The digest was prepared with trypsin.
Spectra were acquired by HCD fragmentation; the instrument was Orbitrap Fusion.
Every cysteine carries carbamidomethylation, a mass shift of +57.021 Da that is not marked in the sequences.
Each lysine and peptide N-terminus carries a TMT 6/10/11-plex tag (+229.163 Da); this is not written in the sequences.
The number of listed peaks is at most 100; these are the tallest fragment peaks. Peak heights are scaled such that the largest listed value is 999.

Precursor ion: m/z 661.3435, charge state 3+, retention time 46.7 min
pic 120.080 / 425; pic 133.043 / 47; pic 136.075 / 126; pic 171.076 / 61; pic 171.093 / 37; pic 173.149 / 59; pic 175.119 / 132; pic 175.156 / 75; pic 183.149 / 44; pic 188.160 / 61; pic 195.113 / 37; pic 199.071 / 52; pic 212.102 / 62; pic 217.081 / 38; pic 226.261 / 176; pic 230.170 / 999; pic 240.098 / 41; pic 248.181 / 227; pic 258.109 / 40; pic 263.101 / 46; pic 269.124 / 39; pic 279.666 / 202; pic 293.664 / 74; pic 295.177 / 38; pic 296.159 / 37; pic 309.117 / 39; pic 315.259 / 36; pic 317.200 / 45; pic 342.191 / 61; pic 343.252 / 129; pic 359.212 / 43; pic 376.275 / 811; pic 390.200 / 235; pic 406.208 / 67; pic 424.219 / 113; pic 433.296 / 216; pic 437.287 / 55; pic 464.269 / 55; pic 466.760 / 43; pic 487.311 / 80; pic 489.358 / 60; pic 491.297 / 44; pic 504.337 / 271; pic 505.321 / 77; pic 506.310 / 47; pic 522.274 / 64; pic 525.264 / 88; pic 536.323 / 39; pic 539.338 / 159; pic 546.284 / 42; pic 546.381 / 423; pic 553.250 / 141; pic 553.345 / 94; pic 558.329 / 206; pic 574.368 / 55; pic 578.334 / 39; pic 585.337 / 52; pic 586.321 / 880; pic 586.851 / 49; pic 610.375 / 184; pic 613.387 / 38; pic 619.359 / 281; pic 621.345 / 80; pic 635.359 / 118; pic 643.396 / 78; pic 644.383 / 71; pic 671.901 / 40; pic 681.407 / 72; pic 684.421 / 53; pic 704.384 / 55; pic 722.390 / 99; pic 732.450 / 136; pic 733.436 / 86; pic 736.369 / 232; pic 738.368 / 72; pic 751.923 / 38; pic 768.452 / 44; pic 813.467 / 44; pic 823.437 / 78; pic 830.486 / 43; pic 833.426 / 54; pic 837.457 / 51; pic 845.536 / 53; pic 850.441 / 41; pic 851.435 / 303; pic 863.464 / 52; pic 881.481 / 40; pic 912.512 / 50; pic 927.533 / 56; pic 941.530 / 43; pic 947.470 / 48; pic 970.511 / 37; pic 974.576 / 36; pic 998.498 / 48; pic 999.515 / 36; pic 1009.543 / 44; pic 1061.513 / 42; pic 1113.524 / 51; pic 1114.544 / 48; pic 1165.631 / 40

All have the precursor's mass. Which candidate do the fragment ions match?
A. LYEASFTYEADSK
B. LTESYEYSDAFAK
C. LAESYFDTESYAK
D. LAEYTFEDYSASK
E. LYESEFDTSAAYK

E.

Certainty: 99%
Labelled peaks:
376.275	y(1)
539.338	y(2)
610.375	y(3)
681.407	y(4)
768.452	y(5)
343.252	b(1)
506.310	b(2)
635.359	b(3)
722.390	b(4)
851.435	b(5)
998.498	b(6)
1113.524	b(7)
1114.544	y(8)-NH3
704.384	b(4)-H2O
833.426	b(5)-H2O
315.259	a(1)
823.437	a(5)
970.511	a(6)
120.080	imm. F
136.075	imm. Y
230.170	cleaved tag